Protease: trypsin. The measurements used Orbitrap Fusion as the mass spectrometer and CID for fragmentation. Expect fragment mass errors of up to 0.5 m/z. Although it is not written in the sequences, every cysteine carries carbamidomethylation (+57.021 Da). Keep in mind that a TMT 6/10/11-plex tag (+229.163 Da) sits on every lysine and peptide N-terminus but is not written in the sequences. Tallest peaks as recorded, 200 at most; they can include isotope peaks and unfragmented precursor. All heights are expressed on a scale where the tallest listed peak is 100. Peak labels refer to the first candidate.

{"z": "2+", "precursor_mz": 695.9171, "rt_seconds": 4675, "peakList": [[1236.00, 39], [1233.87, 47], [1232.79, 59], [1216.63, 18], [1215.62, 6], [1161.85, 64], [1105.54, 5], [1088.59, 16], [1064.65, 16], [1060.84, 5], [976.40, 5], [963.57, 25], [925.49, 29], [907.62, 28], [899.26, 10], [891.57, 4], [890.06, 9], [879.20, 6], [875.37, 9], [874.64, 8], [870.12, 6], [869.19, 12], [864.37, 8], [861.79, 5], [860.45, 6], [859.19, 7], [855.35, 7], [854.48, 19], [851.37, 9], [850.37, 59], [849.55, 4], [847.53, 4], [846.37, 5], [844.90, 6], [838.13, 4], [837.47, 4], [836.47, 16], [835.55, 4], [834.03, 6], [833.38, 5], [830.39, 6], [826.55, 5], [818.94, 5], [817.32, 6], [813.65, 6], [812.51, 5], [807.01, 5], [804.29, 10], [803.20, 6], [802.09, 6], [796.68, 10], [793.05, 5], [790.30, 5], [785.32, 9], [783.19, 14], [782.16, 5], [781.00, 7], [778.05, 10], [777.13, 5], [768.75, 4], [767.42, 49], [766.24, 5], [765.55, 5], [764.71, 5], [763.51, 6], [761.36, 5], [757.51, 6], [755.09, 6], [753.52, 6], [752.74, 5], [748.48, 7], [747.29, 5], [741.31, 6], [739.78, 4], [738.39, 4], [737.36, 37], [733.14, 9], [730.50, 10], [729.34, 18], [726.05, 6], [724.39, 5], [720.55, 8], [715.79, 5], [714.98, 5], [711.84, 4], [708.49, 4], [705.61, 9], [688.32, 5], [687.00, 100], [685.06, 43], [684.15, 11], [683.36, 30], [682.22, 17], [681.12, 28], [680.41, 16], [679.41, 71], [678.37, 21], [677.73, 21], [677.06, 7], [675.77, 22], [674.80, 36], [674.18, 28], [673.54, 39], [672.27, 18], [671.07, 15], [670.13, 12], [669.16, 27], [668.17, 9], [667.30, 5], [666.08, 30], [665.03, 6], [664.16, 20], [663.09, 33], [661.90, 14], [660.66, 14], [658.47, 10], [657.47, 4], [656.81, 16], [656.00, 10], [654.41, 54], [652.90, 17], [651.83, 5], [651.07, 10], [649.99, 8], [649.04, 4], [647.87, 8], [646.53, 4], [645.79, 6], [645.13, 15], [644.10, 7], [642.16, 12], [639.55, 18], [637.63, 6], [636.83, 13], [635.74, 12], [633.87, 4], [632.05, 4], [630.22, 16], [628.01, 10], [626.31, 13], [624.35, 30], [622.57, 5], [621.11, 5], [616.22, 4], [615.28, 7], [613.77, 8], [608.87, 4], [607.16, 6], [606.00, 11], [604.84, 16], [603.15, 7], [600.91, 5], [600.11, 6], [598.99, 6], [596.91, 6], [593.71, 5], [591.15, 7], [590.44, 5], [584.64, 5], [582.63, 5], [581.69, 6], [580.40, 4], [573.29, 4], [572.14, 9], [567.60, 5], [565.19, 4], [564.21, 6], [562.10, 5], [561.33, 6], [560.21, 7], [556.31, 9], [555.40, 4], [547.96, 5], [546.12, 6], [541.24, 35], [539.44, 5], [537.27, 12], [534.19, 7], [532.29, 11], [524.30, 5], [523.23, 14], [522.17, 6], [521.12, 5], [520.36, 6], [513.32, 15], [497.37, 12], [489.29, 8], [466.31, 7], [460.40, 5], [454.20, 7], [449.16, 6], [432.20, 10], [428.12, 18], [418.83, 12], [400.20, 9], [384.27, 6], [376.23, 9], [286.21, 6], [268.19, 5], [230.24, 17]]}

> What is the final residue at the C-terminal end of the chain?
Arginine [R].

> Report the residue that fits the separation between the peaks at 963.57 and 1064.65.
The observed gap, 101.08, agrees with the residue mass of threonine (T), 101.05.

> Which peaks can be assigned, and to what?
537.27 [y4] | 624.35 [y5 +S] | 737.36 [y6 +L] | 850.37 [y7 +I] | 963.57 [y8 +I] | 1064.65 [y9 +T] | 428.12 [b2 +PT] | 541.24 [b3 +I] | 654.41 [b4 +I] | 767.42 [b5 +L] | 854.48 [b6 +S] | 925.49 [b7 +A] | 1088.59 [b8 +Y] | 1216.63 [b9 +Q] | 449.16 [y3-NH3] | 833.38 [y7-NH3] | 523.23 [b3-H2O] | 836.47 [b6-H2O] | 907.62 [b7-H2O] | 400.20 [a2] | 513.32 [a3] | 626.31 [a4] | 687.00 [precursor-H2O 2+] | 524.30 [b3-H2O isotope] | 738.39 [y6 isotope] | 837.47 [b6-H2O isotope] | 851.37 [y7 isotope] | 855.35 [b6 isotope]

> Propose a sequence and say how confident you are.
PTIILSAYQR
How sure: 0.99